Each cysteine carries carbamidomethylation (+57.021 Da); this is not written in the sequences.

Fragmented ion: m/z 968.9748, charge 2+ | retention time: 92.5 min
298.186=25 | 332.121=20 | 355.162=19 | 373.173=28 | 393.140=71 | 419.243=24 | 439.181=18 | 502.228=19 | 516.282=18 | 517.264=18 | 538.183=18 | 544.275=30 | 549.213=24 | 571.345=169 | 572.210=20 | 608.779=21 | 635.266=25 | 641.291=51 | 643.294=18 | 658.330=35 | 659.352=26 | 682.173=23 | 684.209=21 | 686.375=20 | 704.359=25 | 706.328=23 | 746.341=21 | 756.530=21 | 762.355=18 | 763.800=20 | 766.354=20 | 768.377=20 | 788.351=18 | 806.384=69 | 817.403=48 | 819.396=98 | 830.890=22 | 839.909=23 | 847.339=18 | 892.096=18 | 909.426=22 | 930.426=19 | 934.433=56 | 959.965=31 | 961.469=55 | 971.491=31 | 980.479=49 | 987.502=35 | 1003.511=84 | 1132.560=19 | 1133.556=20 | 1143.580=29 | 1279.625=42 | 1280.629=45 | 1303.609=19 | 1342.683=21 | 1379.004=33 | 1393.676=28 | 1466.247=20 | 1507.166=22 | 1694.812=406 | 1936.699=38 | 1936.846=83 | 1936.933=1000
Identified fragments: 571.35: y5, 686.38: y6, 817.40: y7, 1003.51: y9, 1132.56: y10, 1279.63: y11, 1393.68: y12, 819.40: y14++, 1694.81: y15, 544.28: b5, 658.33: b6, 934.43: b8, 762.36: y13-NH3++, 641.29: b6-NH3, 788.35: b7-NH3, 516.28: a5, 959.97: precursor-H2O++, 1936.93: precursor, 1133.56: y10 isotope, 1280.63: y11 isotope
Interpretation: LEGPFNFESVMDPIDVK
How sure: 99%
Modified residues: none | Calculated monoisotopic mass: 1935.9288 Da

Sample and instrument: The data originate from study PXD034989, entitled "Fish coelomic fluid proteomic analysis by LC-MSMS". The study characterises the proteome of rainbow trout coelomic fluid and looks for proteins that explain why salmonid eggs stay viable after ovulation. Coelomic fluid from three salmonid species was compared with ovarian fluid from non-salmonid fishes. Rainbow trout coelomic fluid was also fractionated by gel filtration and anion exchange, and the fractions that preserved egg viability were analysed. Cleaved with trypsin. For these measurements the instrument was timsTOF Pro.